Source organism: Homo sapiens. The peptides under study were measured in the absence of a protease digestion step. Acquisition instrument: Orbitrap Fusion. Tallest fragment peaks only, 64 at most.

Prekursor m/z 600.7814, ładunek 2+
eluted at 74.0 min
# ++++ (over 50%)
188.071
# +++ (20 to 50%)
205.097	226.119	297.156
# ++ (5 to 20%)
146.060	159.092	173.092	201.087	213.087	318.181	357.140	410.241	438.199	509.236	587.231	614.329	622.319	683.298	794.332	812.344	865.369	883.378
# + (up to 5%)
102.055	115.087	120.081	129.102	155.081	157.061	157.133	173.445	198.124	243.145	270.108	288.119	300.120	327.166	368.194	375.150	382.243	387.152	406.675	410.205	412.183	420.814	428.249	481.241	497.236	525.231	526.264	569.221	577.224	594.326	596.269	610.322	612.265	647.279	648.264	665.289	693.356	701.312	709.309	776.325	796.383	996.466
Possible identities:
* AESSPDPQALW (confident)
Modifications: none
Elemental formula: C53H77N13O19
Calculated monoisotopic mass: 1199.5459 Da
Mass error: +2.0 ppm
Cleavages seen: 7 of 10
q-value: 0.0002
Source protein: Bromodomain adjacent to zinc finger domain protein 2A (BAZ2A, Q9UIF9)
Taxon: Homo sapiens
Order not fixed by the main ion series: A1-E2, P5-D6, P7-Q8
Labelled peaks: {"y1": 205.10, "y2": 318.18, "y5": 614.33, "b2": 201.09, "b3": 288.12, "b4": 375.15, "b6": 587.23, "b8": 812.34, "b9": 883.38, "b10": 996.47, "b3-H2O": 270.11, "b4-H2O": 357.14, "b6-H2O": 569.22, "b8-H2O": 794.33, "b9-H2O": 865.37, "a2": 173.09, "internal-PQA": 297.16, "internal-SPD": 300.12, "internal-SSPD": 387.15, "internal-PQAL": 410.24, "internal-DPQA": 412.18, "internal-PDPQ": 438.20, "internal-PDPQA": 509.24, "internal-PDPQAL": 622.32, "immonium E": 102.06, "immonium W": 159.09}